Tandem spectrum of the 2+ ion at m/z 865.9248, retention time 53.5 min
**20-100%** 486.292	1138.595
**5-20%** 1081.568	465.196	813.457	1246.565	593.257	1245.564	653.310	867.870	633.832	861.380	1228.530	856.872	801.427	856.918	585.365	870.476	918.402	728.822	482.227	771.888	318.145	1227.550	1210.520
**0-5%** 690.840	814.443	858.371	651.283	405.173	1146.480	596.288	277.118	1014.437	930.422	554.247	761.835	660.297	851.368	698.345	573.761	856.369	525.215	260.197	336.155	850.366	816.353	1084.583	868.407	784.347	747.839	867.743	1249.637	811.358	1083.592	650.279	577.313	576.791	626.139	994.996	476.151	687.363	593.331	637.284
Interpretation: TSFEQGPNGPMVPELK
How sure: 70%
Next best: TSFEQGPNGPMVPEIK [30%]
Labelled peaks (first sequence): y4 = 486.292 | y11 = 1138.595 | y10 = 1081.568 | b4 = 465.196 | y7 = 813.457 | b12 M+1 = 1246.565 | b5 = 593.257 | b12 = 1245.564 | y12^2+ = 633.832 | b8 = 861.380 | b12-NH3 = 1228.530 | prec-H2O^2+ = 856.918 | y5 = 585.365 | y8 = 870.476 | b9 = 918.402 | y14^2+ = 771.888 | b3-H2O = 318.145 | b12-H2O = 1227.550 | b11 = 1146.480 | int(PNGPMV) = 596.288 | int(FE) = 277.118 | y13^2+ = 698.345 | y2 = 260.197 | b3 = 336.155 | y12-NH3 = 1249.637 | b6 = 650.279

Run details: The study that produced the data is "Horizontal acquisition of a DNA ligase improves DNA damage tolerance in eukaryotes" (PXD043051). The sample is from Adineta vaga. The sample: material: whole animal soluble protein extract. Cleavage enzyme: trypsin. Spectrometer: timsTOF Pro.